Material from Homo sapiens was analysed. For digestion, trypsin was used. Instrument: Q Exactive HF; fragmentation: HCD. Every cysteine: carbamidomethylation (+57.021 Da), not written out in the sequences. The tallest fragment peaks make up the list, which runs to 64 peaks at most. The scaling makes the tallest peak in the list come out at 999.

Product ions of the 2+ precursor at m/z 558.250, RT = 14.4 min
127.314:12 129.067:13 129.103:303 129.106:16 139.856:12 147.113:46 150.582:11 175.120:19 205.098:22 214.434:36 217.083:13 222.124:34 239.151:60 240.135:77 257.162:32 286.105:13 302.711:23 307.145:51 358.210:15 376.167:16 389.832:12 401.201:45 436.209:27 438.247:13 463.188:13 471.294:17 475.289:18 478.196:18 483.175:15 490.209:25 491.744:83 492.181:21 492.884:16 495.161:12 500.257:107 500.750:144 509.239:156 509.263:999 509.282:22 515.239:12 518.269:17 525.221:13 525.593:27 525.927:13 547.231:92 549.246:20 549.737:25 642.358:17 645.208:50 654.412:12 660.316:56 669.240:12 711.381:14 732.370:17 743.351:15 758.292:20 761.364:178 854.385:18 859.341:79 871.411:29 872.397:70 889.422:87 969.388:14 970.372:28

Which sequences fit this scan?
KQTIGNS(ph)CK, probability 0.99

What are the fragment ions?
mz,ion
509.263,precursor-H3PO4++
129.103,y1-H2O
761.364,y7-H3PO4
547.231,y5-H3PO4
889.422,y8-H3PO4
859.341,y7
240.135,b2-NH3
239.151,b2-H2O
660.316,y6-H3PO4
307.145,y2
645.208,y5
147.113,y1
257.162,b2
871.411,b8-H3PO4
970.372,y8-NH3
436.209,b8-H3PO4++
549.737,precursor-NH3++
490.209,y4-H3PO4
549.246,precursor-H2O++
758.292,y6
471.294,b4
642.358,b6
376.167,y3-H3PO4
358.210,b3
969.388,b8
711.381,b7-H3PO4